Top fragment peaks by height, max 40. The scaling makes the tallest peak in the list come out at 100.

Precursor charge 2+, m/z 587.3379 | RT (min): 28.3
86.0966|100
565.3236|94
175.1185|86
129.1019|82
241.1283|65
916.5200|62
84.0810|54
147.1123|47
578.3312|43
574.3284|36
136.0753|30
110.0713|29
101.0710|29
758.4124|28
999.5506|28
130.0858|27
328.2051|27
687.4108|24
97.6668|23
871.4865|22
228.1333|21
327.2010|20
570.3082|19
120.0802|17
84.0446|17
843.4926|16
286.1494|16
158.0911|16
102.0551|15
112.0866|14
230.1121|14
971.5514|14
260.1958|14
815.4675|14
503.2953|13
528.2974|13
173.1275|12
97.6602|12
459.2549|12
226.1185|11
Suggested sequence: TRTQIASLQR
Posterior probability: 99%
Formula: C48H88N18O16; Intensity explained: 52%; Cleavages seen: 8 of 9; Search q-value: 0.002; Observed mass: 1172.661 Da; Termini: one end was not made by the enzyme
Identified fragments: L/I immonium 86.0966; y(1) 175.1185; b(2)-17 241.1283; y(8) 916.5200; parent-18^2 578.3312; y(5) 574.3284; Q immonium 101.0710; b(7) 758.4124; b(9) 999.5506; y(6) 687.4108; b(8) 871.4865; Q-17 immonium 84.0446; y(2)-17 286.1494; y(1)-17 158.0911; R-17 immonium 112.0866; internal TQ 230.1121; y(7) 815.4675; y(4) 503.2953; y(9)-17^2 528.2974

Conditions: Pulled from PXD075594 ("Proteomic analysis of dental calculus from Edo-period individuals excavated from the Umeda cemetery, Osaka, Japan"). Sample details: organism: Homo sapiens; material: dental calculus (archaeological). Proteolysis was carried out with trypsin. Spectra were recorded on Q Exactive Plus using HCD fragmentation.